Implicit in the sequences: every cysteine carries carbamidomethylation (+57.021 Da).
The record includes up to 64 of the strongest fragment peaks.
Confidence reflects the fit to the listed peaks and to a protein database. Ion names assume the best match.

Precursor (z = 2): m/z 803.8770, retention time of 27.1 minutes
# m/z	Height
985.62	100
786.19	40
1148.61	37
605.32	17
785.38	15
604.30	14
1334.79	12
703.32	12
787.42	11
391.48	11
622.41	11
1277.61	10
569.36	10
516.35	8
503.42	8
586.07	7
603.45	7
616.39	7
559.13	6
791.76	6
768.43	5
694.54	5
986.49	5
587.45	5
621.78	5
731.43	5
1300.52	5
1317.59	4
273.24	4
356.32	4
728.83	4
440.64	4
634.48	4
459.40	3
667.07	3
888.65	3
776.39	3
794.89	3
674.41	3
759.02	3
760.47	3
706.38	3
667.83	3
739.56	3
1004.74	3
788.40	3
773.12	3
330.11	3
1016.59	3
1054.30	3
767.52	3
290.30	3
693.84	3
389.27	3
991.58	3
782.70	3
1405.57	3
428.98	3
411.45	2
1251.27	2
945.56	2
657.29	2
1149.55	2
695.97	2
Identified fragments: 290.30 (y2); 330.11 (b4); 389.27 (y3); 459.40 (b5); 503.42 (y4); 604.30 (b6-H2O); 605.32 (b6-NH3); 616.39 (y5); 622.41 (b6); 703.32 (y13(2+)); 888.65 (y8); 985.62 (y9); 986.49 (y9 iso1); 991.58 (b10); 1148.61 (y10); 1149.55 (y10 iso1); 1277.61 (y11); 1300.52 (b13-NH3); 1334.79 (y12); 1405.57 (y13)
Sequences that fit:
* NSAGQ[+0.9840]YPTGNINVDR	0.99
Modified residues: deamidation on Q5 | Monoisotopic mass: 1605.7383 Da | Share of listed intensity explained: 52% | Bond coverage: 10 of 14 | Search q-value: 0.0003 | Protein: Right handed beta helix domain-containing protein (HYQ45_001855, A0A8I3A164) | Protein positions: 209-223 | Order not fixed by the main ion series: N1-S2, T8-N10, D14-R15

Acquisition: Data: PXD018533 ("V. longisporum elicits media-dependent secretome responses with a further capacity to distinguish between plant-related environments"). The sample material stems from Verticillium longisporum. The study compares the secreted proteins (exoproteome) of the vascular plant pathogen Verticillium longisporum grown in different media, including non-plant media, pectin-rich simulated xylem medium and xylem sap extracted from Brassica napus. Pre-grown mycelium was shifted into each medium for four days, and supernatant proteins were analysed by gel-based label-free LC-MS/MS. Experimental condition: strain: Vl43; material: culture supernatant (exoproteome); medium: simulated xylem medium; time: 4 days in test medium after 4 days pre-culture. Protease for the digest: trypsin. Precursors were fragmented using CID; instrument: LTQ Orbitrap Velos. MS2 resolution: low (0.5 m/z tolerance).